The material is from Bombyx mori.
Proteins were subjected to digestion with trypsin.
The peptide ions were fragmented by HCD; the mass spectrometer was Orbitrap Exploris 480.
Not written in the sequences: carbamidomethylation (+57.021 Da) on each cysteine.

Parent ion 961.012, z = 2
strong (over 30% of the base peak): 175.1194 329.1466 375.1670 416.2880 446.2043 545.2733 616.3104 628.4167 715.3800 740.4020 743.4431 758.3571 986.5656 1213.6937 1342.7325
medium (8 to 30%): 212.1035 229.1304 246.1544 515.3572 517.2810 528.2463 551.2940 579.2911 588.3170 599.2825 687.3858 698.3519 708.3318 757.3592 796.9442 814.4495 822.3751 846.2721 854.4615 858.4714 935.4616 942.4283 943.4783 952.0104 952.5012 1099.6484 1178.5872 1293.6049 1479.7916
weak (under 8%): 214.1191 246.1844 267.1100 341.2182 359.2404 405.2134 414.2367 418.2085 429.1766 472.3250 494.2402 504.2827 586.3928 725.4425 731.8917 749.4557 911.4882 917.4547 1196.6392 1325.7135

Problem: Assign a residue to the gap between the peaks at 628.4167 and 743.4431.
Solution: Gap 115.0264: asparagine (N) with deamidation, residue mass 115.0269.

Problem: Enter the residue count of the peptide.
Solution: Number of residues: 17.

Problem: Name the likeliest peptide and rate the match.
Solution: VNDIHENIKDN[Deamidated]GVLIAR
Estimated probability: 0.99
Alternatives: n/a

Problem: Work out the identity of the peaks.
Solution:
175.12  y1
214.12  b2
229.13  y2-NH3
246.15  y2
267.11  int. HE
329.15  b3
359.24  y3
472.33  y4
494.24  int. IHEN
551.29  a5
579.29  b5
628.42  y6
708.33  b6
731.89  y13-NH3 2+
740.40  y13 2+
743.44  y7
796.94  y14 2+
822.38  b7
854.46  y15 2+
858.47  y8
917.45  b8-H2O
935.46  b8
952.01  precursor-H2O 2+
952.50  precursor-NH3 2+
986.57  y9
1099.65  y10
1178.59  b10
1213.69  y11
1293.60  b11
1325.71  y12-NH3
1342.73  y12
1479.79  y13